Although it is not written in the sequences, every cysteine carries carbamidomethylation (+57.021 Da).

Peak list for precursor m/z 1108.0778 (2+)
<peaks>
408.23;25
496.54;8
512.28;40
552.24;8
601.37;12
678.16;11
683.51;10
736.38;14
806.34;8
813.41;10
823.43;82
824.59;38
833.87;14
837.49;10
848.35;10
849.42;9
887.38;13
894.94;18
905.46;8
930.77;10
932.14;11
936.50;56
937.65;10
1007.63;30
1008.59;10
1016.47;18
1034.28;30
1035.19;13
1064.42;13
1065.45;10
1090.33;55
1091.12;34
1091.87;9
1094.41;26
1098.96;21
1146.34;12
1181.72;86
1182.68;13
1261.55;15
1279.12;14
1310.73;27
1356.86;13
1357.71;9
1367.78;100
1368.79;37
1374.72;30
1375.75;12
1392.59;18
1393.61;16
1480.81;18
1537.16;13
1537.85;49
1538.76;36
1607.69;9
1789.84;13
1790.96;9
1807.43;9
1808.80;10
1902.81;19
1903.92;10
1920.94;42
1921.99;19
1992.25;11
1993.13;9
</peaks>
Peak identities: 408.23 -> y4 | 736.38 -> y7 +QSI | 823.43 -> y8 +S | 936.50 -> y9 +L | 1007.63 -> y10 +A | 1181.72 -> y12 +SS | 1310.73 -> y13 +E | 1367.78 -> y14 +G | 1480.81 -> y15 +L | 1537.85 -> y16 +G | 678.16 -> b6 | 848.35 -> b8 +GL | 905.46 -> b9 +G | 1034.28 -> b10 +E | 1392.59 -> b14 | 1607.69 -> b16 +SQ | 1920.94 -> b19 +SII | 887.38 -> b9-H2O | 1016.47 -> b10-H2O | 1261.55 -> b13-H2O | 1374.72 -> b14-H2O | 1789.84 -> b18-H2O | 1098.96 -> p-H2O 2+ | 824.59 -> y8 13C | 937.65 -> y9 13C | 1008.59 -> y10 13C | 1035.19 -> b10 13C | 1182.68 -> y12 13C | 1368.79 -> y14 13C | 1375.75 -> b14-H2O 13C | 1393.61 -> b14 13C | 1538.76 -> y16 13C | 1790.96 -> b18-H2O 13C | 1921.99 -> b19 13C
First choice: VFSSEQGLGESSALSQSIIAAK(+6.02)
Assignment confidence: almost certain
Modified residues: a heavy SILAC label on K22
Formula: C89[13C]6H157N25O35
Error: -2.9 ppm
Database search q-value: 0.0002
Protein match: YLP motif-containing protein 1 (Ylpm1, Q9R0I7)
Precursor neutral mass: 2214.141 Da

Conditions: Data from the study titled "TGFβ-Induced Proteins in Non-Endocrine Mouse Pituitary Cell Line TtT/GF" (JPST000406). Sample organism: Mus musculus. Experimental condition: strain: TtT/GF; material: cultured cells; silac mix: vehicle (light) and TGFβ (heavy); fraction: fraction 4. Enzyme: trypsin. The instrument used was LTQ Orbitrap. Fragment masses are of low resolution, good to about 0.5 m/z.